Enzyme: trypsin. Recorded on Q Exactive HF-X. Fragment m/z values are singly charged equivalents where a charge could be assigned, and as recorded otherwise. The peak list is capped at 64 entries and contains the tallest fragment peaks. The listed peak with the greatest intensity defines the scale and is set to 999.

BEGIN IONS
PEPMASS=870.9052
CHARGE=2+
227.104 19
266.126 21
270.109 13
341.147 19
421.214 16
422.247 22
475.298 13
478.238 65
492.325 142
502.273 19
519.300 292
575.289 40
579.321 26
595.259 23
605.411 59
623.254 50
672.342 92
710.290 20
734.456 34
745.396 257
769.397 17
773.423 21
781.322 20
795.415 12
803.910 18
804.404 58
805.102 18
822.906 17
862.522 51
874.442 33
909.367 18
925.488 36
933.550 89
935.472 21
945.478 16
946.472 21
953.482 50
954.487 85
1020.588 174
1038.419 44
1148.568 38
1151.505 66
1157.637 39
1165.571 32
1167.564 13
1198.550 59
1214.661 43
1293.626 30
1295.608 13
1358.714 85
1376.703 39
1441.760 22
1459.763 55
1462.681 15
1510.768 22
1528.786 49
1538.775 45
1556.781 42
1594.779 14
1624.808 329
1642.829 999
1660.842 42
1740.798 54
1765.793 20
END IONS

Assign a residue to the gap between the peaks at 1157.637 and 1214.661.
Between the peaks lies a gap of 57.024, matching glycine (G), for which the residue mass is 57.021.

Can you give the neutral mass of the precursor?
That works out to 1739.796 Da: (m/z − 1.00728) × 2.

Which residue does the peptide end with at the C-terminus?
That is arginine (R).

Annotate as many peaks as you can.
1020.588  y9
492.325  y4
933.550  y8
1358.714  y13
1151.505  b12-H3PO4
605.411  y5
1459.763  y14
1740.798  parent
862.522  y7
623.254  b7-H3PO4
1528.786  y15-H3PO4
1038.419  b11-H3PO4
1214.661  y11
1157.637  y10
734.456  y6
579.321  y10++
1441.760  y14-H2O
710.290  b8-H3PO4
781.322  b9-H3PO4
502.273  y9-NH3++
1462.681  b15-H3PO4
475.298  y4-NH3

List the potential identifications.
NS[Phospho]TGSGHSAQELPTIR[Label:13C(6)] (prob. 90%); NST[Phospho]GSGHSAQELPTIR[Label:13C(6)] (prob. 10%)
Same sequence; the site is what is uncertain.

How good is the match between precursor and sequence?
The expected m/z is 870.9040, making the error +1.3 ppm.

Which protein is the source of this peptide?
Unconventional prefoldin RPB5 interactor 1 (URI1, O94763), residues 371 to 386.

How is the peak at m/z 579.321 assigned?
The signal at m/z 579.321 corresponds to y10++, namely the last 10 residues (HSAQELPTIR), charge 2+.

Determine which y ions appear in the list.
y4, y5, y6, y7, y8, y9, y10, y11, y13 and y14.